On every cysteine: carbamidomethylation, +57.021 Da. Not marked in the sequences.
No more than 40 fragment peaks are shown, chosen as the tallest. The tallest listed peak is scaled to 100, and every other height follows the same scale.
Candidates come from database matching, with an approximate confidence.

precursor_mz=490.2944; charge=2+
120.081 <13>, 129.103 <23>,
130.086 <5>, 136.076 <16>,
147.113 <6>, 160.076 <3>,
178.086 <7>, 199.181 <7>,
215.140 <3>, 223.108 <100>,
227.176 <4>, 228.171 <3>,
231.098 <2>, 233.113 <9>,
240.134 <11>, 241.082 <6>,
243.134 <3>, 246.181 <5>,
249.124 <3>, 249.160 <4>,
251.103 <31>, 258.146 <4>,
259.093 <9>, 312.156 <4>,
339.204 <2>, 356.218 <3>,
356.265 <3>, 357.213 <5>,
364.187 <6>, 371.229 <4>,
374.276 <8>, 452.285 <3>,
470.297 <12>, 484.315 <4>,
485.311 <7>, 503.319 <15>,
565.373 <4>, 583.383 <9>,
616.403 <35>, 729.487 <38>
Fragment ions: 147.113: y1+, 246.181: y2+, 374.276: y3+, 503.319: y4+, 616.403: y5+, 729.487: y6+, 251.103: b2+, 364.187: b3+, 129.103: y1-H2O+, 130.086: y1-NH3+, 228.171: y2-H2O+, 356.265: y3-H2O+, 485.311: y4-H2O+, 223.108: a2+, 199.181: internal-IL-CO, 215.140: internal-LE-CO, 227.176: internal-IL, 240.134: internal-EK-H2O, 243.134: internal-LE, 258.146: internal-EK, 339.204: internal-EKV-H2O, 356.218: internal-ILE, 357.213: internal-EKV, 371.229: internal-LEK, 470.297: internal-LEKV, 484.315: internal-ILEK, 136.076: Imm-Y
Candidates:
1. SYILEKVK, 0.80
2. SYLIEKVK, 0.15
These differ only by I and L, which have the same mass.

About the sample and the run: Species sampled: Homo sapiens. Peptides were produced with trypsin as the protease. Acquired with HCD fragmentation.